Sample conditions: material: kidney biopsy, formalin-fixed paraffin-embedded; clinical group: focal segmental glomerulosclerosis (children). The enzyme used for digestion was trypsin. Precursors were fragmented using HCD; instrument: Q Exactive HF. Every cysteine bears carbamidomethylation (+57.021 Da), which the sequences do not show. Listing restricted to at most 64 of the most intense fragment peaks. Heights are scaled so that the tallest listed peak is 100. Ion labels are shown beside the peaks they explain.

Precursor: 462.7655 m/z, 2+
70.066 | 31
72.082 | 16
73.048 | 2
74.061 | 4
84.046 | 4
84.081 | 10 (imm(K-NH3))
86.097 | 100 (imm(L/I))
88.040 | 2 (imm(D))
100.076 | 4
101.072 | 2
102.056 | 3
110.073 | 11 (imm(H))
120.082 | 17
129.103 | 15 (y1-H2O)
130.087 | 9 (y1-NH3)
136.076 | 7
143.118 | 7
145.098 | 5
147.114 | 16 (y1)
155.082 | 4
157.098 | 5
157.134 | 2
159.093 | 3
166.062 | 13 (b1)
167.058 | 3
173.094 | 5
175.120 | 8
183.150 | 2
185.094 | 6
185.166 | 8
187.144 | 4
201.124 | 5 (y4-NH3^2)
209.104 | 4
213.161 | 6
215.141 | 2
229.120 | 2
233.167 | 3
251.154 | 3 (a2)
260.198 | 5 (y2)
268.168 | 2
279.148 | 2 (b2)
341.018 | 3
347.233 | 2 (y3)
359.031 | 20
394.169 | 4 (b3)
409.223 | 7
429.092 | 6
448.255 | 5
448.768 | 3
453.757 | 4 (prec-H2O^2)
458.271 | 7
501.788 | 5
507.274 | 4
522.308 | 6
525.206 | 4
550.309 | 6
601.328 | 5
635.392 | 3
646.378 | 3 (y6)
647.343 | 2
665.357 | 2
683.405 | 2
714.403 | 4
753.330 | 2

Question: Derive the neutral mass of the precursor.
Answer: M = (m/z − 1.00728) × 2 = 923.516 Da.

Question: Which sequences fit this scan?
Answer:
* (+27.99)-HLDLASLK (prob. 90%)

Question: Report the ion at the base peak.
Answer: The ion imm(L/I) gives the peak at m/z 86.097; it corresponds to the immonium ion of leucine or isoleucine.

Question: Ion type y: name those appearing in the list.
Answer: y1, y2, y3 and y6.